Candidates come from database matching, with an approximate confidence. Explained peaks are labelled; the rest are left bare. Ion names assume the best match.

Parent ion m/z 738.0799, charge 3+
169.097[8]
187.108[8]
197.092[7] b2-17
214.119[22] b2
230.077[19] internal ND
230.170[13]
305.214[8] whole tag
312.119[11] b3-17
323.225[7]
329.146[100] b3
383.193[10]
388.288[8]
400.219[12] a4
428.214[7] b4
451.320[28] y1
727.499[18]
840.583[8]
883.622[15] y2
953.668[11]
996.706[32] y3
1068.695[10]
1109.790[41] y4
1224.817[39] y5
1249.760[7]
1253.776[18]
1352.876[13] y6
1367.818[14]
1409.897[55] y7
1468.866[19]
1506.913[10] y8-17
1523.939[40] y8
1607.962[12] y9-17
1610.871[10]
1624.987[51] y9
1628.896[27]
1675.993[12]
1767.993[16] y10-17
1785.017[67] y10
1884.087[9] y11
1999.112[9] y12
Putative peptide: VNDVC(+57.02)TNGQDLIK(+304.21)K(+304.21)
Match confidence: 99%
Other contenders: none
Elemental formula: C82[13C]14H164N22[15N]4O30S | Calculated monoisotopic mass: 2211.2178 Da | Matched intensity: 75% | Backbone bonds with an ion: 12 of 13 | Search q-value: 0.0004 | Measured neutral mass: 2211.218 Da | Order taken from the database: V1-N2

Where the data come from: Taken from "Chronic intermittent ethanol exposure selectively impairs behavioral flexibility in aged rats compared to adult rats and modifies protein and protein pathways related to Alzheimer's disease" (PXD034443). Sample organism: Rattus norvegicus. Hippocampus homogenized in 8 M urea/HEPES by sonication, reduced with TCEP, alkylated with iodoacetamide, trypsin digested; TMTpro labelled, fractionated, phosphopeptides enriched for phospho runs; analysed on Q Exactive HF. The sample: material: hippocampus; time: young adult (8 weeks old at start); tmt mix: ethanol gavage and water gavage rats; fraction: 23. For digestion, trypsin was used. Which instrument? Q Exactive HF.